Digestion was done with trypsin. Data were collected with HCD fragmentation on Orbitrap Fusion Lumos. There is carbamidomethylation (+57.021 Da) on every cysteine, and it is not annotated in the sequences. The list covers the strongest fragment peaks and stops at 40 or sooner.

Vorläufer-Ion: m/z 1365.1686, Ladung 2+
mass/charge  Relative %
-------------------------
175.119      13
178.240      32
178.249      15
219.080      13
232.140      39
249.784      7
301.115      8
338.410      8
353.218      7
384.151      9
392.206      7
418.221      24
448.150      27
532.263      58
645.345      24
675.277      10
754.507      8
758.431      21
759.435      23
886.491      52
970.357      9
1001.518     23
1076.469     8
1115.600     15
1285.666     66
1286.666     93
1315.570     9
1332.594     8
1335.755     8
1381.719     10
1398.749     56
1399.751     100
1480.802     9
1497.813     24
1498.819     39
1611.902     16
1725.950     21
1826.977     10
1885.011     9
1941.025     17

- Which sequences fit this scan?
  M[Oxidation]ANDLNDGGTNLVLGNLDQLINWGR
Est. probability: 99%
Runners-up: none in contention

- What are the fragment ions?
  [(175.12, "y1"), (232.14, "y2"), (418.22, "y3"), (532.26, "y4"), (645.35, "y5"), (758.43, "y6"), (886.49, "y7"), (1001.52, "y8"), (1285.67, "y11"), (1398.75, "y12"), (1497.81, "y13"), (219.08, "b2"), (448.15, "b4"), (675.28, "b6"), (1381.72, "y12-NH3"), (1480.80, "y13-NH3"), (384.15, "b4-CH4SO"), (301.12, "internal AND"), (1286.67, "y11 M+1"), (1498.82, "y13 M+1")]

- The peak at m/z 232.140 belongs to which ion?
  m/z 232.140 is identified as y2, representing the last 2 residues (GR), charge 1+.